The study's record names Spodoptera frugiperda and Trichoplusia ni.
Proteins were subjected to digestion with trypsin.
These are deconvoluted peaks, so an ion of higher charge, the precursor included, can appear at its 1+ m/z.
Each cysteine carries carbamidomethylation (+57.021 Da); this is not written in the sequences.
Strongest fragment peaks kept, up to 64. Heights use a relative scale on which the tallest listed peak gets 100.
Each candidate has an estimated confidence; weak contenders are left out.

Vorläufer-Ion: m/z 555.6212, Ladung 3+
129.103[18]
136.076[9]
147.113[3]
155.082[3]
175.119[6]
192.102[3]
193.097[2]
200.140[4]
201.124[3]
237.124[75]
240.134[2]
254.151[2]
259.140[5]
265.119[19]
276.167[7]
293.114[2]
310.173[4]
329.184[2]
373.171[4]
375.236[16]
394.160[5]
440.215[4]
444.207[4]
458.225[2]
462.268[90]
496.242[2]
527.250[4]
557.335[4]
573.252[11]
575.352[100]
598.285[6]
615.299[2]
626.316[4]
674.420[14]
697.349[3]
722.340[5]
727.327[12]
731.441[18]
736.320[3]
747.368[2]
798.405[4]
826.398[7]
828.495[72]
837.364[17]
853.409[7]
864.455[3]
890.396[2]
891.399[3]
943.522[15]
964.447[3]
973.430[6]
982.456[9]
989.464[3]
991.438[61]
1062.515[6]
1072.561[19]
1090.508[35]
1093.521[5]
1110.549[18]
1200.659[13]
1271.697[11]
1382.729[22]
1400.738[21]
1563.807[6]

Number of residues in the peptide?
15 residues in total.

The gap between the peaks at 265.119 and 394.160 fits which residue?
A difference of 129.041 is observed; it matches glutamate (E), residue mass 129.043.

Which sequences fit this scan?
TYEAKEDPGVLSVTR (99%)

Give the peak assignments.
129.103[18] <?>
136.076[9] <immonium Y>
147.113[3] <?>
155.082[3] <internal-PG>
175.119[6] <y1>
192.102[3] <?>
193.097[2] <?>
200.140[4] <internal-AK>
201.124[3] <internal-LS>
237.124[75] <a2>
240.134[2] <?>
254.151[2] <internal-PGV>
259.140[5] <y2-NH3>
265.119[19] <b2>
276.167[7] <y2>
293.114[2] <internal-YE>
310.173[4] <?>
329.184[2] <internal-EAK>
373.171[4] <internal-KED>
375.236[16] <y3>
394.160[5] <b3>
440.215[4] <?>
444.207[4] <internal-AKED>
458.225[2] <internal-EAKE>
462.268[90] <y4>
496.242[2] <?>
527.250[4] <?>
557.335[4] <?>
573.252[11] <?>
575.352[100] <y5>
598.285[6] <?>
615.299[2] <?>
626.316[4] <?>
674.420[14] <y6>
697.349[3] <?>
722.340[5] <b6>
727.327[12] <?>
731.441[18] <y7>
736.320[3] <?>
747.368[2] <?>
798.405[4] <?>
826.398[7] <?>
828.495[72] <y8>
837.364[17] <b7>
853.409[7] <?>
864.455[3] <?>
890.396[2] <?>
891.399[3] <?>
943.522[15] <y9>
964.447[3] <?>
973.430[6] <b9-H2O>
982.456[9] <?>
989.464[3] <?>
991.438[61] <b9>
1062.515[6] <a10>
1072.561[19] <y10>
1090.508[35] <b10>
1093.521[5] <?>
1110.549[18] <?>
1200.659[13] <y11>
1271.697[11] <y12>
1382.729[22] <y13-H2O>
1400.738[21] <y13>
1563.807[6] <y14>